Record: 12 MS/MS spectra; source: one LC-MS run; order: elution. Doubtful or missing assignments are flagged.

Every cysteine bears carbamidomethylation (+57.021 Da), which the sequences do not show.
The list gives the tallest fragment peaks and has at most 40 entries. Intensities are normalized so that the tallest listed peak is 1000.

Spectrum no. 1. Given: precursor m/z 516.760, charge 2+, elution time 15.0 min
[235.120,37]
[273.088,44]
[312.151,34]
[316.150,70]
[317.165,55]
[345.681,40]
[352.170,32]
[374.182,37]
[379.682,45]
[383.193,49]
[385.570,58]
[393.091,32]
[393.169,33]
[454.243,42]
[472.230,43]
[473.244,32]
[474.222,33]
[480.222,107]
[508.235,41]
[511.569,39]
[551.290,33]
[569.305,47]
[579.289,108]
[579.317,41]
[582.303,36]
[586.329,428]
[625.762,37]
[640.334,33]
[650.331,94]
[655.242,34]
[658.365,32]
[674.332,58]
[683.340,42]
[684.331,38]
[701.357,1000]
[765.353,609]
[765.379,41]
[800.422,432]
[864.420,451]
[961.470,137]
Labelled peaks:
* 480.222 = y4
* 579.289 = y5
* 650.331 = y6
* 765.353 = y7
* 864.420 = y8
* 961.470 = y9
* 383.193 = b4
* 586.329 = y6-64
* 701.357 = y7-64
* 800.422 = y8-64
* 472.230 = y9-18(2+)
Sequences that fit:
#1 APVDAVM[Oxidation]TGR - very strong, 99%
Bonds covered: 6 of 9
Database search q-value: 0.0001
Residues the ladder does not order: M7-R10

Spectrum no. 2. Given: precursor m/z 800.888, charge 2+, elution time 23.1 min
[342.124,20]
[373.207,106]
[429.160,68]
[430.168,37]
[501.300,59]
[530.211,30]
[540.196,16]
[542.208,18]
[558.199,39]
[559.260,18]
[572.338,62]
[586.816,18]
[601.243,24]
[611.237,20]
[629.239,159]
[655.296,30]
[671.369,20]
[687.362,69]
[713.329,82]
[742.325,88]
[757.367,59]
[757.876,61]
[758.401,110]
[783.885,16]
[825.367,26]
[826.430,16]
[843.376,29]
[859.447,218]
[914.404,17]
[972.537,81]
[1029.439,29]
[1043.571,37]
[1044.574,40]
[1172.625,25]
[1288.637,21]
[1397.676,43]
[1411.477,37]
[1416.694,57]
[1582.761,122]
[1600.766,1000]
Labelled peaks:
* 373.207 = y3
* 501.300 = y4
* 572.338 = y5
* 687.362 = y6
* 758.401 = y7
* 859.447 = y8
* 972.537 = y9
* 1043.571 = y10
* 1172.625 = y11
* 586.816 = y11(2+)
* 1416.694 = y13
* 757.367 = y14(2+)
* 429.160 = b4
* 558.199 = b5
* 629.239 = b6
* 742.325 = b7
* 843.376 = b8
* 914.404 = b9
* 1029.439 = b10
* 540.196 = b5-18
* 611.237 = b6-18
* 825.367 = b8-18
* 530.211 = a5
* 601.243 = a6
* 1600.766 = p
* 542.208 = internal-PEDEA
* 757.876 = y14(2+)+i
* 1044.574 = y10+i
Sequences that fit:
#1 SPEDEALTADAKPEK - very strong, 99%
Bonds covered: 11 of 14
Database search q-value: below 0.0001
Residues the ladder does not order: E3-D4, P13-K15

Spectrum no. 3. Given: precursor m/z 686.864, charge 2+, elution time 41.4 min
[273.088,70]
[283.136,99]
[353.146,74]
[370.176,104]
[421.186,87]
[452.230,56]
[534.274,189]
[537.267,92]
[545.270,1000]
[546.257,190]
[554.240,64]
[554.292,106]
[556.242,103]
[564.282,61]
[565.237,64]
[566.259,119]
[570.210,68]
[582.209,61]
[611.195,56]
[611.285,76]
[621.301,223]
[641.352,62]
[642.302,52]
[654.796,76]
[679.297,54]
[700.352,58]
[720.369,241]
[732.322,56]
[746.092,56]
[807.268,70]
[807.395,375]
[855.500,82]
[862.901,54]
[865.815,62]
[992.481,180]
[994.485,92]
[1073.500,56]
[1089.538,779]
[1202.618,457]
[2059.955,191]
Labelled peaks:
* 421.186 = y3
* 534.274 = y4
* 621.301 = y5
* 720.369 = y6
* 807.395 = y7
* 992.481 = y9
* 1089.538 = y10
* 545.270 = y10(2+)
* 1202.618 = y11
Sequences that fit:
#1 AVLPGQSVSLNCK - very strong, 99%
Bonds covered: 8 of 12
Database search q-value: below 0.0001
Residues the ladder does not order: A1-V2, G5-Q6, N11-K13

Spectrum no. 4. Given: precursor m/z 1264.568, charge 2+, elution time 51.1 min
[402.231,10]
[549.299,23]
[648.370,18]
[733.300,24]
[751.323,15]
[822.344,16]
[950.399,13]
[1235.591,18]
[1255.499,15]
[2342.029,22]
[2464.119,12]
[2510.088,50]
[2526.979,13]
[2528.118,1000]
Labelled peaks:
* 402.231 = y4
* 549.299 = y5
* 648.370 = y6
* 1235.591 = y11
* 2342.029 = y21
* 751.323 = b7
* 822.344 = b8
* 950.399 = b9
* 733.300 = b7-18
* 2528.118 = p
Sequences that fit:
#1 SVTM[Oxidation]CGVAQEDVSENQEVFGPTK - strong, 90%
Bonds covered: 8 of 22
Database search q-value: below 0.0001
Residues the ladder does not order: S1-V2, T3-V7, E10-V12, S13-E17, G20-K23

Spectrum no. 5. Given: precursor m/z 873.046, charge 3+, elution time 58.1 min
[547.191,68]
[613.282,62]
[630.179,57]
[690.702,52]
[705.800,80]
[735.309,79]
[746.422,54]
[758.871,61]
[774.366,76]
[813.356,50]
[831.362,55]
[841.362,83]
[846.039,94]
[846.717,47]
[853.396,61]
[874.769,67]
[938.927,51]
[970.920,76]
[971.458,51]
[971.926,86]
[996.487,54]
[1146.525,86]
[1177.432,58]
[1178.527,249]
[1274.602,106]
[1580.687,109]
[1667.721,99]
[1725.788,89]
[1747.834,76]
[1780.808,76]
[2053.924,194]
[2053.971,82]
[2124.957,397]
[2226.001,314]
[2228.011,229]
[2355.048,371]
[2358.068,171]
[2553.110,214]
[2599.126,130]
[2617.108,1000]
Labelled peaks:
* 1580.687 = y12
* 1667.721 = y13
* 1780.808 = y14
* 970.920 = y15(2+)
* 2053.924 = y16
* 2124.957 = y17
* 2226.001 = y18
* 2355.048 = y19
* 938.927 = y15-64(2+)
* 613.282 = b6-64
* 2617.108 = p
Sequences that fit:
#1 DM[Oxidation]ETALCLSHDFFCVHSEM[Oxidation]KK - strong, 90%
Bonds covered: 8 of 20
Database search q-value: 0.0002
Residues the ladder does not order: D1-M2, H10-K21

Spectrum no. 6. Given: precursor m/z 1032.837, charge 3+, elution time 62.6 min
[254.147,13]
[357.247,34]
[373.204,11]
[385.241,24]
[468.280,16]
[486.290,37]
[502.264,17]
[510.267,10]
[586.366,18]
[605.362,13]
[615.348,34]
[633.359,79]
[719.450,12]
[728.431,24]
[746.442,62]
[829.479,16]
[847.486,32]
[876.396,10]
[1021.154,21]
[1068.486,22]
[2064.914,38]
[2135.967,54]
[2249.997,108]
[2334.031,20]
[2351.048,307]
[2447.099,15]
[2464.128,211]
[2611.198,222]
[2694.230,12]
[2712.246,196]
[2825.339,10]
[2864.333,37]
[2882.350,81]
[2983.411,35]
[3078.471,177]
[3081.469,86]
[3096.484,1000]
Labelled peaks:
* 586.366 = y5
* 510.267 = y9(2+)
* 876.396 = y16(2+)
* 2064.914 = y19
* 2135.967 = y20
* 1068.486 = y20(2+)
* 2249.997 = y21
* 2351.048 = y22
* 2464.128 = y23
* 2611.198 = y24
* 2712.246 = y25
* 2825.339 = y26
* 2882.350 = y27
* 2983.411 = y28
* 385.241 = b4
* 486.290 = b5
* 633.359 = b6
* 746.442 = b7
* 847.486 = b8
* 2334.031 = y22-17
* 2447.099 = y23-17
* 2694.230 = y25-18
* 2864.333 = y27-18
* 254.147 = b3-18
* 468.280 = b5-18
* 615.348 = b6-18
* 728.431 = b7-18
* 829.479 = b8-18
* 357.247 = a4
* 605.362 = a6
* 3096.484 = p
* 373.204 = internal-TGLT
Sequences that fit:
#1 LTGLTFITNANAQASQSEDDTCTASVRPK - strong, 90%
Bonds covered: 13 of 28
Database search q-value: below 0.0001
Residues the ladder does not order: N11-Q13, A14-D20, T21-A24, S25-K29

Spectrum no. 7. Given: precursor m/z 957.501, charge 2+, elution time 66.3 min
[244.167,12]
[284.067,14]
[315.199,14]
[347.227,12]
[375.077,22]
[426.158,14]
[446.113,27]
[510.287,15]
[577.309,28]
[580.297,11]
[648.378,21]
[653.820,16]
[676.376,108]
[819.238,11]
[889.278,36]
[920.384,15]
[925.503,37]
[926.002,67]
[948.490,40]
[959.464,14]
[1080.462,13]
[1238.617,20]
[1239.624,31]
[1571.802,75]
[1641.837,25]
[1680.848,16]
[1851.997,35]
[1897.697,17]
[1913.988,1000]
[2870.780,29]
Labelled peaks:
* 347.227 = y3
* 510.287 = y4
* 1238.617 = y10
* 1571.802 = y13
* 577.309 = b6
* 676.376 = b7
* 1680.848 = b15
* 244.167 = a3
* 648.378 = a7
* 925.503 = p-64(2+)
* 948.490 = p-18(2+)
* 1913.988 = p
* 926.002 = p-64(2+)+i
Sequences that fit:
#1 GTLAPHVPWQAM[Oxidation]VYLSK - strong, 90%
Bonds covered: 6 of 16
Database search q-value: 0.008
Residues the ladder does not order: G1-A4, P5-H6, P8-V13, S16-K17

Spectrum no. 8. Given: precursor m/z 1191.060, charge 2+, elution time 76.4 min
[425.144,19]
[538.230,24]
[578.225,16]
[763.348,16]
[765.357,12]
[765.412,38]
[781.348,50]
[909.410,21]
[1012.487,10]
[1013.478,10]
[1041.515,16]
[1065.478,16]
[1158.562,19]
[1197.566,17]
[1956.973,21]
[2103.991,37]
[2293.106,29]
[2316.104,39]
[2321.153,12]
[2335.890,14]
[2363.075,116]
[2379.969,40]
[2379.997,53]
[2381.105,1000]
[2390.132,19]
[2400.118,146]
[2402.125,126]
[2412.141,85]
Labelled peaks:
* 765.412 = y7
* 1041.515 = y9
* 1956.973 = y18
* 2103.991 = y19
* 425.144 = b3
* 538.230 = b4
* 781.348 = b7
* 909.410 = b8
* 578.225 = b5-17
* 763.348 = b7-18
* 2381.105 = p
Sequences that fit:
#1 NYM[Oxidation]IGSVQGNM[Oxidation]LFEGTSYLPK - strong, 90%
Bonds covered: 7 of 20
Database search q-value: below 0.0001
Residues the ladder does not order: N1-Y2, G5-V7, G9-L12, F13-E14, G15-K21

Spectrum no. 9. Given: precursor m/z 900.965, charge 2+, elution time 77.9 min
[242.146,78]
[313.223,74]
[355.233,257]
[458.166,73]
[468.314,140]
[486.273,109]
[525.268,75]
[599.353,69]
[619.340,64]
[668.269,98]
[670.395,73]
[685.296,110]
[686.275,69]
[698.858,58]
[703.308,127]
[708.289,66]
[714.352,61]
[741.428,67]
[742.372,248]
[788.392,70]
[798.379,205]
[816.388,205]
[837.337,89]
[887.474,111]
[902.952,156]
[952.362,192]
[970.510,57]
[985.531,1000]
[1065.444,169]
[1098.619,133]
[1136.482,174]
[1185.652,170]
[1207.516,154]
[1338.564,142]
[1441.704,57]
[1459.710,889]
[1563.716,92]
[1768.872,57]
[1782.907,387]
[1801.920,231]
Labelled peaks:
* 619.340 = y5
* 985.531 = y9
* 1098.619 = y10
* 1185.652 = y11
* 703.308 = b6
* 816.388 = b7
* 685.296 = b6-18
* 686.275 = b6-17
* 798.379 = b7-18
* 788.392 = a7
Sequences that fit:
#1 QVDCLSLPPATFIDPK - strong, 90%
Bonds covered: 4 of 15
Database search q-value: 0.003
Residues the ladder does not order: Q1-L5, P8-T11, F12-K16

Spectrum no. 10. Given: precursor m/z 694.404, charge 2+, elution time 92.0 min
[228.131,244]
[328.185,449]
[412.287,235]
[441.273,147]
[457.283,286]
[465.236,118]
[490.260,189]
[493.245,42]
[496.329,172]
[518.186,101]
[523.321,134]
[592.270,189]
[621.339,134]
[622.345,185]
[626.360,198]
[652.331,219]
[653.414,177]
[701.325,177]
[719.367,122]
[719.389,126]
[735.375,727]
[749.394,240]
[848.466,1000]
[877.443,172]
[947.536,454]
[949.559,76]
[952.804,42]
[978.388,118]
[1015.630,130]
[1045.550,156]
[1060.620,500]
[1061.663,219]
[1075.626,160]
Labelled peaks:
* 621.339 = y5
* 735.375 = y6
* 848.466 = y7
* 947.536 = y8
* 1060.620 = y9
* 328.185 = b3
* 441.273 = b4
* 653.414 = b6
* 228.131 = internal-LN
Sequences that fit:
#1 DLVLVLNPVFMK - strong, 90%
Bonds covered: 5 of 11
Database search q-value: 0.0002
Residues the ladder does not order: D1-V3, P8-K12

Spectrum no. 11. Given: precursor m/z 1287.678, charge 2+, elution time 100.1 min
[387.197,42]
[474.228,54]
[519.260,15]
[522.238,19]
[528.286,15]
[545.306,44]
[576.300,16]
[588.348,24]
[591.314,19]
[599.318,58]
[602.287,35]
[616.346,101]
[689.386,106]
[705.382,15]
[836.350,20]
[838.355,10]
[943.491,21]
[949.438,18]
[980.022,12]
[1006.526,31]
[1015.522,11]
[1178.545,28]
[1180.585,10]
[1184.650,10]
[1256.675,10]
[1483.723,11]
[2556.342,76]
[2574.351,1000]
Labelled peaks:
* 387.197 = y3
* 474.228 = y4
* 602.287 = y6
* 836.350 = y8
* 949.438 = y9
* 1178.545 = y11
* 980.022 = y19(2+)
* 1015.522 = y20(2+)
* 545.306 = b5
* 616.346 = b6
* 1184.650 = b12
* 1006.526 = y20-18(2+)
* 528.286 = b5-17
* 599.318 = b6-17
* 588.348 = a6
* 2574.351 = p
Sequences that fit:
#1 ANVFLAPISISAVLTQLSM[Oxidation]GASPDR - strong, 90%
Bonds covered: 9 of 24
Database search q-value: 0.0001
Residues the ladder does not order: A1-L5, P7-A12, V13-L14, T15-Q16, S18-M19, G20-A21, P23-R25

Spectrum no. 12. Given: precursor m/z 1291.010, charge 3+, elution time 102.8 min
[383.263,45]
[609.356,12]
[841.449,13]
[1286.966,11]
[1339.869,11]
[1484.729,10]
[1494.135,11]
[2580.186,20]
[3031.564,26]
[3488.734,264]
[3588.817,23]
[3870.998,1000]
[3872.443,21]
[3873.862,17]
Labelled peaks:
* 3488.734 = y31
* 383.263 = b4
* 609.356 = b6
* 841.449 = b8
* 3870.998 = p
Sequences that fit:
#1 LAVVPEMTPLVQVLVYSM[Oxidation]LPSEAIIAHSMNFPTEK - very weak, 35%
#2 LAVVPEMTPLVQVLVYSMLPSEAIIAHSM[Oxidation]NFPTEK - very weak, 25%
#3 none of these - weak, 40%

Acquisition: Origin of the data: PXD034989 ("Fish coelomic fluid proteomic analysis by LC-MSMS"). The proteins underwent trypsin digestion. Which instrument? timsTOF Pro.